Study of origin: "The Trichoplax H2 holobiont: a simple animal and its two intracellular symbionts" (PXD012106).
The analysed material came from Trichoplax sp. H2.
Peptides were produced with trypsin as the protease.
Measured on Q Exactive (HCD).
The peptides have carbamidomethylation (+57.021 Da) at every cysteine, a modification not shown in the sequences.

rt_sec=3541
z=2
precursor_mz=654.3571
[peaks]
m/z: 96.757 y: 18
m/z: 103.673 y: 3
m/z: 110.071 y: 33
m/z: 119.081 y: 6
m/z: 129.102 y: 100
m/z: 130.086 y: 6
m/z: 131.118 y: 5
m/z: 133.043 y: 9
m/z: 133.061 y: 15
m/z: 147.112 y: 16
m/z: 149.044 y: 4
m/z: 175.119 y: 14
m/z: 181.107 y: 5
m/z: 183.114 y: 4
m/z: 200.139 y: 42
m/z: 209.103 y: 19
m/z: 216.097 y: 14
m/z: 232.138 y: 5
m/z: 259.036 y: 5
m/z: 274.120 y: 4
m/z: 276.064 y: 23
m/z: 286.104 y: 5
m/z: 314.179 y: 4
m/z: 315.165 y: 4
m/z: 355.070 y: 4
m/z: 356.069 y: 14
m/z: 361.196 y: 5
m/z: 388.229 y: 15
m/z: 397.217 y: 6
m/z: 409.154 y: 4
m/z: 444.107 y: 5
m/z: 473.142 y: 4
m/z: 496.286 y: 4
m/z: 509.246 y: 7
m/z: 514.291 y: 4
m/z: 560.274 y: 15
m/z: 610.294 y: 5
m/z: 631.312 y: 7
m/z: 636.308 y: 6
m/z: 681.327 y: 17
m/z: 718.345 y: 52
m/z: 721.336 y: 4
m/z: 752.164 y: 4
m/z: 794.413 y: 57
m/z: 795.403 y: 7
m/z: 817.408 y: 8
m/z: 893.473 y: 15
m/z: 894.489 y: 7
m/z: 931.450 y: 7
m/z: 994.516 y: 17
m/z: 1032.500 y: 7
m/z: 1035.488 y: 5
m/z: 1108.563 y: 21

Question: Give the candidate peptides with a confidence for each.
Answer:
* AKNTVLATGGYGR, probability 0.99

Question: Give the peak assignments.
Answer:
175.119 → y(1)
183.114 → b(2)-NH3
200.139 → b(2)
216.097 → int(TGG)
232.138 → y(2)
314.179 → b(3)
315.165 → int(NTV)
397.217 → b(4)-H2O
496.286 → b(5)-H2O
509.246 → y(5)
514.291 → b(5)
610.294 → y(6)
681.327 → y(7)
794.413 → y(8)
893.473 → y(9)
994.516 → y(10)
1108.563 → y(11)